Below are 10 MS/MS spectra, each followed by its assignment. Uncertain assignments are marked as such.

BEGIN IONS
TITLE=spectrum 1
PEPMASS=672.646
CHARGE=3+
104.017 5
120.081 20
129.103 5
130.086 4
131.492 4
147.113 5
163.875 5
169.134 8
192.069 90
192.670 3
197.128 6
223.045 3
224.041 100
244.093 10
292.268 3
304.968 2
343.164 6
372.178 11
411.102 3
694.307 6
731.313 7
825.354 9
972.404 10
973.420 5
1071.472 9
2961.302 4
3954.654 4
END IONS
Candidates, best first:
#1 (-17.03)-QADEGKHPVVFMAEDTMK: fairly confident, 90%
Chemical formula: C87H134N22O29S2
Share of listed intensity explained: 22%
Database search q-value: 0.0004
Observed mass: 2014.916 Da
Fragment ions: 120.081: imm F | 972.404: y8 | 825.354: y7 | 1071.472: y9 | 731.313: b7-H2O | 694.307: y6 | 147.113: y1 | 129.103: y1-H2O | 130.086: y1-NH3

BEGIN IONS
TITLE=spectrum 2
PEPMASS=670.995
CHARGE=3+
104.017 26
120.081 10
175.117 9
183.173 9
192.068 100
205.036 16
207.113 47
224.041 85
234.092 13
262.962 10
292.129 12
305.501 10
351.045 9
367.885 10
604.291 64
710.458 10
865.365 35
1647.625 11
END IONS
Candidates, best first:
#1 SFGLASNAATLISC[+71.0371]PTC[+71.0371]GR: tentative, 60%
#2 other: tentative, 40%
Observed mass: 2009.963 Da
Fragment ions: 604.291: y5 | 207.113: a2 | 865.365: y7 | 292.129: b3 | 120.081: imm F | 175.117: y1

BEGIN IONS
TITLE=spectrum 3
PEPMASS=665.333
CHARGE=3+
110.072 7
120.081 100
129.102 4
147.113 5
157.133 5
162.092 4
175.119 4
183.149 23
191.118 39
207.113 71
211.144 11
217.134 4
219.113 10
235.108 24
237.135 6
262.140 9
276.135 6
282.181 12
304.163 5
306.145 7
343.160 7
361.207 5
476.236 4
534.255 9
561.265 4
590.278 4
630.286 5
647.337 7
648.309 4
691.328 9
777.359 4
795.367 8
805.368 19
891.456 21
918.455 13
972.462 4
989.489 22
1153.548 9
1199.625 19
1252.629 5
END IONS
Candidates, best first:
#1 SFAGVDAFPIALNTNDVDK: confident, 99%
Chemical formula: C89H136N22O30
Share of listed intensity explained: 82%
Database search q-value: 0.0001
Observed mass: 1992.977 Da
Fragment ions: 120.081: imm F | 207.113: a2 | 191.118: internal FA-CO | 235.108: b2 | 183.149: internal PI-CO | 989.489: y9 | 805.368: y7 | 1199.625: y11 | 918.455: y8 | 282.181: internal PIA | 211.144: internal PI | 219.113: internal FA | 262.140: y2 | 691.328: y6 | 795.367: b8 | 343.160: internal AGVD | 306.145: b3 | 276.135: internal FAG | 630.286: b7-H2O | 361.207: y3 | 147.113: y1 | 777.359: b8-H2O | 972.462: y9-NH3 | 129.102: y1-H2O | 590.278: y5 | 476.236: y4

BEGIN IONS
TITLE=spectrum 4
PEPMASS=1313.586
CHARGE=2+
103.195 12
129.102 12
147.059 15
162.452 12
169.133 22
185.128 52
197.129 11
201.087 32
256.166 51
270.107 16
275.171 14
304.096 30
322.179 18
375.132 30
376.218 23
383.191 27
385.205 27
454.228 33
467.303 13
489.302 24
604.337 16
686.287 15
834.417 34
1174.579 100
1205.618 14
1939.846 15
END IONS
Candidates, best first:
#1 ALAEC[+71.0371]EPVYEEM[+15.9949]PGWTEDITGAK: fairly confident, 90%
Observed mass: 2625.157 Da
Fragment ions: 1174.579: y11 | 185.128: b2 | 256.166: b3 | 834.417: y8 | 201.087: internal AE | 375.132: internal AEC[+71.0371] | 304.096: internal EC[+71.0371] | 385.205: b4 | 489.302: y5 | 376.218: y4 | 169.133: internal PV-CO | 604.337: y6 | 275.171: y3 | 129.102: y1-H2O | 197.129: internal PV

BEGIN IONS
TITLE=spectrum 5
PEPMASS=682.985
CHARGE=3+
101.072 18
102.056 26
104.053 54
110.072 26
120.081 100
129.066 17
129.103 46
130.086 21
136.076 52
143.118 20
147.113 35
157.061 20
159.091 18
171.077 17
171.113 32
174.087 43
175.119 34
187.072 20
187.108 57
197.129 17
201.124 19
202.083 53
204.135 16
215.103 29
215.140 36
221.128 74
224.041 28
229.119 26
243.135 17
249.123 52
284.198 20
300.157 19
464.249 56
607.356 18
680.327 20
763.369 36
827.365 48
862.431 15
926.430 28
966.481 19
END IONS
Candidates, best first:
#1 NSSTIDALSTMVM(+15.99)EGSM(+15.99)IK: fairly confident, 90%
Chemical formula: C82H143N21O33S3
Share of listed intensity explained: 34%
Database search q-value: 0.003
Observed mass: 2045.933 Da
Fragment ions: 104.053: imm M | 202.083: b2 | 827.365: y7 | 129.103: y1-H2O | 174.087: a2 | 763.369: y7-CH4SO | 147.113: y1 | 926.430: y8 | 102.056: imm E | 130.086: y1-NH3 | 680.327: y6 | 300.157: internal IDA | 862.431: y8-CH4SO

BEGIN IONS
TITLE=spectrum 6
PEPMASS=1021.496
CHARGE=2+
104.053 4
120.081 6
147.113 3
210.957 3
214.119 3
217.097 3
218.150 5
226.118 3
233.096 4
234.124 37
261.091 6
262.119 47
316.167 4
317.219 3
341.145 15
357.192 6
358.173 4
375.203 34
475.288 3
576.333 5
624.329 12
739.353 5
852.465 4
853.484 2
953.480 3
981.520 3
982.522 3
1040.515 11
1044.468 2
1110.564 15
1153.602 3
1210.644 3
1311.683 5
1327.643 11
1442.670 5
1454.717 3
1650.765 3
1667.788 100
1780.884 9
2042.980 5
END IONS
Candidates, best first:
#1 NFLPGADC[+71.0371]LSTIDC[+71.0371]FRK: fairly confident, 90%
Observed mass: 2040.977 Da
Fragment ions: 1667.788: y14 | 262.119: b2 | 234.124: a2 | 375.203: b3 | 341.145: internal PGAD | 624.329: y4 | 1040.515: y8 | 1327.643: y10 | 1780.884: y15 | 357.192: b3-H2O | 120.081: imm F | 1442.670: y11 | 739.353: y5 | 358.173: b3-NH3 | 1650.765: y14-NH3 | 953.480: y7 | 147.113: y1 | 1153.602: y9 | 226.118: internal PGA

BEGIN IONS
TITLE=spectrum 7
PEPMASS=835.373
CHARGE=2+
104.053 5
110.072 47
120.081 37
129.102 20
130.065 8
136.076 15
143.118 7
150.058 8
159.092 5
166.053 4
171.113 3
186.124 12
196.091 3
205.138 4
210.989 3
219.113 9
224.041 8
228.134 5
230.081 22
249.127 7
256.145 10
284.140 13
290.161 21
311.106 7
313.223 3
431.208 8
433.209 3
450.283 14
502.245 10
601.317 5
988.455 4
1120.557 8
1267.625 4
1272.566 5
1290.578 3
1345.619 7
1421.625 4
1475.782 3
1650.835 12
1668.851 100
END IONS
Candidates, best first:
#1 YM(+15.99)TGQTLHIDGGMVM: fairly confident, 90%
Chemical formula: C70H112N18O23S3
Share of listed intensity explained: 21%
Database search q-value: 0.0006
Observed mass: 1668.731 Da
Fragment ions: 110.072: imm H | 136.076: imm Y | 150.058: y1 | 249.127: y2 | 311.106: b2 | 104.053: imm M | 1272.566: b12-H2O | 1421.625: b13 | 1290.578: b12

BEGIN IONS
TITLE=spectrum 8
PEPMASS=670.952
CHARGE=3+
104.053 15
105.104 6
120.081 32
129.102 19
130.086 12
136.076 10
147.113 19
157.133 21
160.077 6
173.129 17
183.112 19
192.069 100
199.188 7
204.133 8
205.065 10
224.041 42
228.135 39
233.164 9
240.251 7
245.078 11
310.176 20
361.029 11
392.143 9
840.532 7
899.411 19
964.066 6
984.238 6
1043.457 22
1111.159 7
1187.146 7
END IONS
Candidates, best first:
#1 LNMDEFAM(+15.99)GSSTENSAYK: tentative, 55%
#2 LNM(+15.99)DEFAMGSSTENSAYK: doubtful, 30%
The peaks do not settle the modification site.
Observed mass: 2009.834 Da
Fragment ions under the best match: 228.135: b2 | 120.081: imm F | 1043.457: y10 | 310.176: y2 | 147.113: y1 | 899.411: y8 | 129.102: y1-H2O | 104.053: imm M | 130.086: y1-NH3 | 136.076: imm Y | 392.143: internal DEF

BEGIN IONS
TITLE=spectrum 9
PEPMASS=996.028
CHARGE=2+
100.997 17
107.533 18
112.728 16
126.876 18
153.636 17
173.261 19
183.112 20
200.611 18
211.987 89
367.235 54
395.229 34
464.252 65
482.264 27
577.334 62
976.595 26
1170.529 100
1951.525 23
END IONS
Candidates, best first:
#1 (-17.03)-QGLISIIIPSYNEGYNVK: tentative, 60%
#2 other: tentative, 40%
Observed mass: 1990.041 Da
Fragment ions: 1170.529: y10 | 464.252: b5-H2O | 577.334: b6-H2O | 367.235: a4 | 395.229: b4 | 482.264: b5

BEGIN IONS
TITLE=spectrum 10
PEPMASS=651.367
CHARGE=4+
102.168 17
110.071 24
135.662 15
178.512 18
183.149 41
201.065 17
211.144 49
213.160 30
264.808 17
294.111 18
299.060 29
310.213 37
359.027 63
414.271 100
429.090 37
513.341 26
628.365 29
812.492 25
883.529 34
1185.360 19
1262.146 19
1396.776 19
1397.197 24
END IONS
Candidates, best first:
#1 HSTGGVGDTTTLVLAPLVAALDVPVAK: tentative, 60%
#2 other: tentative, 40%
Observed mass: 2601.439 Da
Fragment ions: 414.271: y4 | 310.213: internal PLV | 883.529: y9 | 628.365: y6 | 513.341: y5 | 812.492: y8 | 110.071: imm H

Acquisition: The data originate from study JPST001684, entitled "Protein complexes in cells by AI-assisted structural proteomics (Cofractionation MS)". Species: Bacillus subtilis subsp. subtilis str. 168. The proteins had been digested by trypsin. The instrument in this experiment was Q Exactive.